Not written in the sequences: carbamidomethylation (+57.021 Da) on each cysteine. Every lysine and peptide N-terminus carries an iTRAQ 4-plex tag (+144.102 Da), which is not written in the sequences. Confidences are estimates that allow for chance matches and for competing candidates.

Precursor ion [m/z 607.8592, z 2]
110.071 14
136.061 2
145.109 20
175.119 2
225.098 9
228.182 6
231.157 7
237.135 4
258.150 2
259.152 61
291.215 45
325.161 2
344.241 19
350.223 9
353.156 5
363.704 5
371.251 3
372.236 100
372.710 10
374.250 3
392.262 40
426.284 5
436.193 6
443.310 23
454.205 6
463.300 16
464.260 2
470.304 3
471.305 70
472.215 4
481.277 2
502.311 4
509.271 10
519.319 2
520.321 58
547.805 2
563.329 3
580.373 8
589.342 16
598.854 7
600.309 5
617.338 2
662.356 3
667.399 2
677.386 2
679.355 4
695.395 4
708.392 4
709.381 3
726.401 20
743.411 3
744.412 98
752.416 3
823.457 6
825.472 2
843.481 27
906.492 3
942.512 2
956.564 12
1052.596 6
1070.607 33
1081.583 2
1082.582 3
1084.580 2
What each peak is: 110.071: imm(H), 145.109: whole tag, 225.098: int. HS, 231.157: a1, 237.135: int. VH, 259.152: b1, 291.215: y1, 344.241: a2, 353.156: int. HSGA, 363.704: y6-18^2, 372.236: b2, 372.710: y6^2, 374.250: y2-18, 392.262: y2, 443.310: a3, 463.300: y3, 471.305: b3, 502.311: y4-18, 520.321: y4, 589.342: y5-18, 598.854: precursor-18^2, 667.399: a5, 677.386: b5-18, 695.395: b5, 726.401: y6-18, 744.412: y6, 752.416: b6, 823.457: b7, 825.472: y7-18, 843.481: y7, 906.492: b8-18, 956.564: y8
Match: NLVHSGATK, 99%
Mods: only the fixed ones
Precursor error: +1.3 ppm
Intensity explained: 82%
Bond coverage: 7 of 8
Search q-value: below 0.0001
Neutral mass: 1213.704 Da

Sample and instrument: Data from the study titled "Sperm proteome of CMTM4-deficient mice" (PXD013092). Sample organism: Mus musculus. Sample conditions: material: sperm; itraq mix: Cmtm4 knockout and wild type. Proteins were proteolysed with trypsin. Spectra from Q Exactive.